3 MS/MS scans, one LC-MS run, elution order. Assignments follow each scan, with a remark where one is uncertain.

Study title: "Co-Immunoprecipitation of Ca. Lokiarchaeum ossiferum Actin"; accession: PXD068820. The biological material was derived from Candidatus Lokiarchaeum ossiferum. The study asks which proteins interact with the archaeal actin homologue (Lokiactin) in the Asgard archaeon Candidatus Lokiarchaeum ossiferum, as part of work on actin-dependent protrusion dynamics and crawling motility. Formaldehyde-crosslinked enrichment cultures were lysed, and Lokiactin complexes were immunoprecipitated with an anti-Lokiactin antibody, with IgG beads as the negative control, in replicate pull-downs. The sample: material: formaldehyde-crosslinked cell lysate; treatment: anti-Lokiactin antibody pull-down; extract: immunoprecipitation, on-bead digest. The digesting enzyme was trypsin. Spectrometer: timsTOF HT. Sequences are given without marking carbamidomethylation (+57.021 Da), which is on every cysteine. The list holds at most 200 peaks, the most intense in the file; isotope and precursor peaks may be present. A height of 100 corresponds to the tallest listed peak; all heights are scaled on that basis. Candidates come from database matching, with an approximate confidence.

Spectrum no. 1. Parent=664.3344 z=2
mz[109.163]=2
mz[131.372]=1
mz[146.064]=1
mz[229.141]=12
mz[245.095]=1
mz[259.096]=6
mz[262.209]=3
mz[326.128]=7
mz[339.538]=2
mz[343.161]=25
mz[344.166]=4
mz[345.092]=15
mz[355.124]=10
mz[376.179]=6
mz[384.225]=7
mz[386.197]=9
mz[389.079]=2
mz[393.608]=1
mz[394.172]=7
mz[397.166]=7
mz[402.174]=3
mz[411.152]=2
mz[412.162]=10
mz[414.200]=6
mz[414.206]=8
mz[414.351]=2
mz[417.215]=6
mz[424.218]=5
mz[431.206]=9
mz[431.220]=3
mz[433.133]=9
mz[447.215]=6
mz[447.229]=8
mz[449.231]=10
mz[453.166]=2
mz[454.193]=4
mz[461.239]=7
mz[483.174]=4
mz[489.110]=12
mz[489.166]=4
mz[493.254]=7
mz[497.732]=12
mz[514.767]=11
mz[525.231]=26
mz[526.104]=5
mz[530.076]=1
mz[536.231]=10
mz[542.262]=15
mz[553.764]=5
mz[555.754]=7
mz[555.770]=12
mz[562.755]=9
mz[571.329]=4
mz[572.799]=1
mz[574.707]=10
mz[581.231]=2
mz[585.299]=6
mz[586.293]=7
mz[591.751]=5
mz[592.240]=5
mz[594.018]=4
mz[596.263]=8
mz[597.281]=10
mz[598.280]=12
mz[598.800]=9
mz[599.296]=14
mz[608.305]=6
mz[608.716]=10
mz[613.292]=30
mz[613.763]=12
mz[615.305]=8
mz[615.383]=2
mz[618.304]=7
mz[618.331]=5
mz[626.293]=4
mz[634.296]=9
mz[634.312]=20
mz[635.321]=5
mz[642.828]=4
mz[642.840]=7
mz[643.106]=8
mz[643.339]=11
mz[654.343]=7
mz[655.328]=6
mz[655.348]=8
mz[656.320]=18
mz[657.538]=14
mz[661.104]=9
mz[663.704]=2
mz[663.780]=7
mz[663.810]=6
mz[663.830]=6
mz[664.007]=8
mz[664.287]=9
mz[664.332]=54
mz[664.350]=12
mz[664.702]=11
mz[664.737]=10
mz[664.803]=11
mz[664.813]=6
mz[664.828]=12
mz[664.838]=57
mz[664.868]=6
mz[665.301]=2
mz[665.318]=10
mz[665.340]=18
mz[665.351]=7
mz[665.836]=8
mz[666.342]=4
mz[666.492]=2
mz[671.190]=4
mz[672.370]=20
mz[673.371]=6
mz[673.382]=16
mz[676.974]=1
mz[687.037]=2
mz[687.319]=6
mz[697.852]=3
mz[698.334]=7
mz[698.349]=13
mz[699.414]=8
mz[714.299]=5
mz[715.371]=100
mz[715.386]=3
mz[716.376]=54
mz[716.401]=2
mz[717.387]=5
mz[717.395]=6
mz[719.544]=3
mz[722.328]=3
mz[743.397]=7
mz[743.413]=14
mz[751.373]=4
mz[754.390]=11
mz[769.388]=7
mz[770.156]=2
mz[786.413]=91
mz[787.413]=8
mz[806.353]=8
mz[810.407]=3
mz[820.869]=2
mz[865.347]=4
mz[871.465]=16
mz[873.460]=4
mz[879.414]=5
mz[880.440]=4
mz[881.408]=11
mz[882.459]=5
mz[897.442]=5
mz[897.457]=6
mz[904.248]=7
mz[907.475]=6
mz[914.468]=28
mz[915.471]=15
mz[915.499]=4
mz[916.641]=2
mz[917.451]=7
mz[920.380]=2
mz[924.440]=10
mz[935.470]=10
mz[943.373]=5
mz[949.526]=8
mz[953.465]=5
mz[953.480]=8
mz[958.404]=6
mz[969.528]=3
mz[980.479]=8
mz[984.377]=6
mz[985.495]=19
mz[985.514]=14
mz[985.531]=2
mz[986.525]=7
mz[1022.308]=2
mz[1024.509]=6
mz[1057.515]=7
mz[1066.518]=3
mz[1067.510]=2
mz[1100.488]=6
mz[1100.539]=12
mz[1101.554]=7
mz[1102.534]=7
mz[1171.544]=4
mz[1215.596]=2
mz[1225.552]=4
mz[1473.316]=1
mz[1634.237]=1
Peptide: LNDAQAPK[Carbamyl]ADNK
Reliability: probable, 85%
Next best: none of these, outside chance, 15%
Elemental formula: C54H90N18O21
Monoisotopic mass: 1326.6528 Da
Matched intensity: 35%
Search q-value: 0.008
From protein: Immunoglobulin G-binding protein A (spa, P38507)
Position in protein: 262-273
Residues whose order the peaks leave open: L1-N2, D10-K12
Peaks accounted for: y6 (715.371), y7 (786.413), precursor++ (664.332), y6 isotope (716.376), b6 (613.292), y8 (914.468), b5-NH3 (525.231), b3 (343.161), b5 (542.262), y8 isotope (915.471), y9 (985.514), y6-NH3 (698.349), y10 (1100.539), b9-NH3 (935.470), y8-NH3++ (449.231), y7 isotope (787.413), b6-NH3 (596.263), y9 isotope (986.525), y7-NH3 (769.388), b4-NH3 (397.166), y9++ (493.254), b3-NH3 (326.128), y4 (447.215), y3 (376.179), precursor-H2O++ (655.328), a6 (585.299), y8-NH3 (897.457), b4 (414.200), y5 (618.331), b3 isotope (344.166)

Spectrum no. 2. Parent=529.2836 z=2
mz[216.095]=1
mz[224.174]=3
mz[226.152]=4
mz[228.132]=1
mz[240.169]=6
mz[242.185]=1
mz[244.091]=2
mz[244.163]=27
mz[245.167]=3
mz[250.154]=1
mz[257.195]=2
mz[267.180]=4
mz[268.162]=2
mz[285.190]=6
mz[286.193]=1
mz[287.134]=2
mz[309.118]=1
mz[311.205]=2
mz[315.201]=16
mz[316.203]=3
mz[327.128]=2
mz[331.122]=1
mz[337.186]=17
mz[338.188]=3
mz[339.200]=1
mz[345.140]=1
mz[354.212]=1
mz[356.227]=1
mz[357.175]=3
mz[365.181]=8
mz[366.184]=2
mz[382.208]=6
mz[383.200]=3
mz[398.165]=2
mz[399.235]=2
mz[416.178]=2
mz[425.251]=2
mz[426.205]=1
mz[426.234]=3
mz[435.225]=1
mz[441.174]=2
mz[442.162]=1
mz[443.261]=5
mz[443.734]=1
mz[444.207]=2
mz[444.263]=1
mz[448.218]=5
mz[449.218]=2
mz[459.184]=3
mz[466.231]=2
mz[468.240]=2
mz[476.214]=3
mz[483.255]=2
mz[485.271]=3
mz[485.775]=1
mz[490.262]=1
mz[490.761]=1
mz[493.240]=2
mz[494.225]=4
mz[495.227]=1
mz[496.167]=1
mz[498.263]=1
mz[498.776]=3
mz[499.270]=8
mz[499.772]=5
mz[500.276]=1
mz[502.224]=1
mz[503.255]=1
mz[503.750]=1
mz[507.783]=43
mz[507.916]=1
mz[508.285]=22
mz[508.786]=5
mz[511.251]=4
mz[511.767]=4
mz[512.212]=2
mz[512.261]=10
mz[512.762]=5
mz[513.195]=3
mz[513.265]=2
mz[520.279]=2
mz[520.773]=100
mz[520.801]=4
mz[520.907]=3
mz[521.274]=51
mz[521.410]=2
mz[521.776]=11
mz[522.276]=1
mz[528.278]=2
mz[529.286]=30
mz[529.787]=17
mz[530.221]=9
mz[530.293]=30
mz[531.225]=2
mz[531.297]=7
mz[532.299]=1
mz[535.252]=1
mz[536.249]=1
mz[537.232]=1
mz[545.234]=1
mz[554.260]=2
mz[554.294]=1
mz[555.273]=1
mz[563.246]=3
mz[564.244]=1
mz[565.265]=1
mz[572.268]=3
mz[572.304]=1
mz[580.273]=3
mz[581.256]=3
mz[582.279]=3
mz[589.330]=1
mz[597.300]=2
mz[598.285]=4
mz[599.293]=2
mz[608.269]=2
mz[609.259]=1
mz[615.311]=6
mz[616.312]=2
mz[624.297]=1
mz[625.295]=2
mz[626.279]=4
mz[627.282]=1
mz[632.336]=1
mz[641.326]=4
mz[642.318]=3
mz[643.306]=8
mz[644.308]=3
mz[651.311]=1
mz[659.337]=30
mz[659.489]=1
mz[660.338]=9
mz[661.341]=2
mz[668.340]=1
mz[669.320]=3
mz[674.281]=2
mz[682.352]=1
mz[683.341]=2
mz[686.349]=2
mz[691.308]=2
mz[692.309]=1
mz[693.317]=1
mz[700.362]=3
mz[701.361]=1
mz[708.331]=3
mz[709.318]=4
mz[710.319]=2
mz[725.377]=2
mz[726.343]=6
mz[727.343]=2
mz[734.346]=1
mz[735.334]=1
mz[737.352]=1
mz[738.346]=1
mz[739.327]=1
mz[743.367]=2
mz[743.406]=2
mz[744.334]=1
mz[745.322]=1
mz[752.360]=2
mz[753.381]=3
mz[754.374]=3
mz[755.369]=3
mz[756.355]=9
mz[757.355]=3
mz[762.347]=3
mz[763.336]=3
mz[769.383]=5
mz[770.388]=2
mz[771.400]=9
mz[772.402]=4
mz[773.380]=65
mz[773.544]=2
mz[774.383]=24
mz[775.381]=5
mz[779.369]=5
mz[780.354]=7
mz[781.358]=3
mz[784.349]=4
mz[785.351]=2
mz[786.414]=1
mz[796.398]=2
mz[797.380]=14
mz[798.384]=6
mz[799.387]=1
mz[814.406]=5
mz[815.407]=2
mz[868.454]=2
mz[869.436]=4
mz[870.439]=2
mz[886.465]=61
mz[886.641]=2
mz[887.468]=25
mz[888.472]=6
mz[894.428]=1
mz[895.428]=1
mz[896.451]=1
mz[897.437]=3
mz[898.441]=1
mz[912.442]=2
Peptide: [Carbamyl]-KLNESQAPK
Reliability: probable, 90%
Elemental formula: C44H76N14O16
Monoisotopic mass: 1056.5564 Da
Matched intensity: 59%
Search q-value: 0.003
From protein: Immunoglobulin G-binding protein A (spa, P38507)
Residues whose order the peaks leave open: E4-S5, P8-K9
Peaks accounted for: precursor-NH3++ (520.773), y7 (773.380), y8 (886.465), precursor-NH3++ isotope (521.274), precursor++ (529.286), y6 (659.337), y2 (244.163), y8 isotope (887.468), y7 isotope (774.383), precursor++ isotope (529.787), y3 (315.201), b7-NH3 (797.380), precursor-NH3++ 2nd isotope (521.776), y6 isotope (660.338), y7-NH3 (756.355), b5 (615.311), y8 2nd isotope (888.472), b7-NH3 isotope (798.384), b6-NH3 (726.343), b2 (285.190), b3-NH3 (382.208), y7 2nd isotope (775.381), b7 (814.406), y4 (443.261), y6-H2O (641.326), b5-NH3 (598.285), b4-NH3 (511.251), b2-H2O (267.180), y8-NH3 (869.436), y2 isotope (245.167), int. NESQ (459.184), y4-NH3 (426.234), y3 isotope (316.203), y7-NH3 isotope (757.355), int. LNE (357.175), b6-NH3 isotope (727.343), b5-H2O (597.300), b5-NH3 isotope (599.293), b7 isotope (815.407), b6 (743.367), b2-NH3 (268.162), y8-H2O (868.454), b5 isotope (616.312), int. NE (244.091), int. SQA (287.134), b3 (399.235), y4-H2O (425.251), int. ESQA (416.178), int. ESQ-H2O (327.128), y8-NH3 isotope (870.439), precursor-H2O++ (520.279), y6 2nd isotope (661.341), a2 (257.195), b7-H2O (796.398), int. LNES (444.207), int. ESQ (345.140), b7-NH3 2nd isotope (799.387), b8-NH3 (894.428), precursor-NH3++ 3rd isotope (522.276), a7 (786.414), y8++ (443.734), b2 isotope (286.193), y4 isotope (444.263), b8-NH3 isotope (895.428), y8-NH3++ (435.225), int. LN (228.132)

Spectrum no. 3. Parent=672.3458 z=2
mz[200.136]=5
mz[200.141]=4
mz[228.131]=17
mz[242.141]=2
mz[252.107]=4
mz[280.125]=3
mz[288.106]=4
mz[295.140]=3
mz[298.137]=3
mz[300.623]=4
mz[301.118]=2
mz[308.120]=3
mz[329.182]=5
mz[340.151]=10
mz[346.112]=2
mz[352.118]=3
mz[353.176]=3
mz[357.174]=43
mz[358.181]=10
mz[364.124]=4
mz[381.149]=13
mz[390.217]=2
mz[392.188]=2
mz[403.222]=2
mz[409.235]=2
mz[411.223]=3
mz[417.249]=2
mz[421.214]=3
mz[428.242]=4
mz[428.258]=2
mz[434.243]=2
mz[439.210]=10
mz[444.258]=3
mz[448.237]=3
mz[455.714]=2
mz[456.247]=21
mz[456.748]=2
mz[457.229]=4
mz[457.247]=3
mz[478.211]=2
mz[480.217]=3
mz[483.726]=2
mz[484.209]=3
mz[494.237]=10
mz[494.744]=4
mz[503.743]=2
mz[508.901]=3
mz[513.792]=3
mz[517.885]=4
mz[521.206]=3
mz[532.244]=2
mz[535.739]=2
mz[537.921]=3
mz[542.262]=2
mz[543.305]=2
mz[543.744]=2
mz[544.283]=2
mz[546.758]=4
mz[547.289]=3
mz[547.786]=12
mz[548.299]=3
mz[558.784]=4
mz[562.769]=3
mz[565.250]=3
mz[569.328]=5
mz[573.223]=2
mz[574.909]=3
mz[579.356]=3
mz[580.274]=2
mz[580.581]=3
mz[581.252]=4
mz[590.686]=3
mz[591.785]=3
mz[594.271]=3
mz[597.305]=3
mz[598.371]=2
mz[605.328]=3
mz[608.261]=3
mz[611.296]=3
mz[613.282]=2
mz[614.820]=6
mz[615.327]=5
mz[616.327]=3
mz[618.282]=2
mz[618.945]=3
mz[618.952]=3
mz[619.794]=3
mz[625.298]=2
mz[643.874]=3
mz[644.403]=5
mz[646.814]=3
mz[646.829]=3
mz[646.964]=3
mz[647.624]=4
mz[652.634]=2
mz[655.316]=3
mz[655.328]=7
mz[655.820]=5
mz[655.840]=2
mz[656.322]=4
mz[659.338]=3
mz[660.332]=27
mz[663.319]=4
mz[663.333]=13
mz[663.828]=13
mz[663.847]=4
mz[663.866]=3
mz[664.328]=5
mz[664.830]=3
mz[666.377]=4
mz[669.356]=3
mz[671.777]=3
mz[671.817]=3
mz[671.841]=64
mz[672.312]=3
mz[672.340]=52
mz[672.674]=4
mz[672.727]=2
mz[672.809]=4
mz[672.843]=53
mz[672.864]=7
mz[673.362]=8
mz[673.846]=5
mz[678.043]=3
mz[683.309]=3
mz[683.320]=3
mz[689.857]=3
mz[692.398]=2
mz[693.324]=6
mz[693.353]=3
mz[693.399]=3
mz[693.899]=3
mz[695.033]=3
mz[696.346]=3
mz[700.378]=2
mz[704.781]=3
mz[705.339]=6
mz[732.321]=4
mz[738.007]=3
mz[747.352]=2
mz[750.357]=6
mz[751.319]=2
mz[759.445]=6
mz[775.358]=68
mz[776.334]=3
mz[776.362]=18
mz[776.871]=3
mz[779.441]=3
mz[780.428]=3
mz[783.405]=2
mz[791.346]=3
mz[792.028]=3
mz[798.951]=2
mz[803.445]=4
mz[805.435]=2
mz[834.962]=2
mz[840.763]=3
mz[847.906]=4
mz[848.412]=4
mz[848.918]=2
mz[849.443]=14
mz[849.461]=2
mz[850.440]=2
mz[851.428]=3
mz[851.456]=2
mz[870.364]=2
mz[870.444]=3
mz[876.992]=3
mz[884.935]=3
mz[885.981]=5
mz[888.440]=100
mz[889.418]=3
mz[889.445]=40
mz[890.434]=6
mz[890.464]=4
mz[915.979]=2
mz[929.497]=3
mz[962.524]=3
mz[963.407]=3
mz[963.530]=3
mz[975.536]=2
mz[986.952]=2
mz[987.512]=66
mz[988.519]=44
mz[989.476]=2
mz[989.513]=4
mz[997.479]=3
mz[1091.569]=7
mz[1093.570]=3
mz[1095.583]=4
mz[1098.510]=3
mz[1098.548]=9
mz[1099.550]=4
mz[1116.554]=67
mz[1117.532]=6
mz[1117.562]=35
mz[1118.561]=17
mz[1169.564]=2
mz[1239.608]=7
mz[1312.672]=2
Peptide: NHEIGVLFEER isolated at M+1
Reliability: uncertain, 40%
Next best: none of these, uncertain, 60%
Peaks accounted for: precursor++ (671.841), precursor++ isotope (672.340), y7 (849.443), b3 (381.149), precursor-NH3++ (663.333), b4 (494.237), y9 (1091.569), y10++ (614.820), y10++ isotope (615.327), b3-NH3 (364.124), b2 (252.107), y8 (962.524), y8 isotope (963.530), y5 (693.353), y4 (580.274), y7 isotope (850.440)